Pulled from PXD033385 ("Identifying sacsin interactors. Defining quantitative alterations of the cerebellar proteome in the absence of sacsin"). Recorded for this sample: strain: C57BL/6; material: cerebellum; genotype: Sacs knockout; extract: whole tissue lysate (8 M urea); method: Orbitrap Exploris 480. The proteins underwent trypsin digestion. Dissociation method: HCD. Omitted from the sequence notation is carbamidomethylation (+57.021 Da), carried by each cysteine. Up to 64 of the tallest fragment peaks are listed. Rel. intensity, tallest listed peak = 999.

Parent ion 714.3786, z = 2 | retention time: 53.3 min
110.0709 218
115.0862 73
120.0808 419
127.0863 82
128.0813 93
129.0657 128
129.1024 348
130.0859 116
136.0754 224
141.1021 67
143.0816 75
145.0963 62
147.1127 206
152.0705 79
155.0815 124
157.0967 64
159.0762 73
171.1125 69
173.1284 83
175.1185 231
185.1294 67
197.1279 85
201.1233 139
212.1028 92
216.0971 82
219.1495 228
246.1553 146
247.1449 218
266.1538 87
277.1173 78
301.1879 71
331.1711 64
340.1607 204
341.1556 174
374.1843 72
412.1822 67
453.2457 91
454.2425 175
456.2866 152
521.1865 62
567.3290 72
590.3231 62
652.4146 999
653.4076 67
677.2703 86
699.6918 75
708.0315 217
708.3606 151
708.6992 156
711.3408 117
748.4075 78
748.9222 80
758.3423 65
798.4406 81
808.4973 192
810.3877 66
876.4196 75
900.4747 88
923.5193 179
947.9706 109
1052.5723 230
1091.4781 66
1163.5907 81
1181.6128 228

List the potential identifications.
{"VFEEDGVPVPALR": "99%"}

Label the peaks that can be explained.
F immonium: 120.08
y1: 175.12
a2: 219.15
b2: 247.14
y4: 456.29
int FEED: 521.19
y6: 652.41
b6: 677.27
b7-H2O: 758.34
y8: 808.50
y9: 923.52
y10: 1052.57
y11-H2O: 1163.59
y11: 1181.61

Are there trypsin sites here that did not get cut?
The peptide contains none.

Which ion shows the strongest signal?
m/z 652.4146 is y6: the last 6 residues (PVPALR), charge 1+.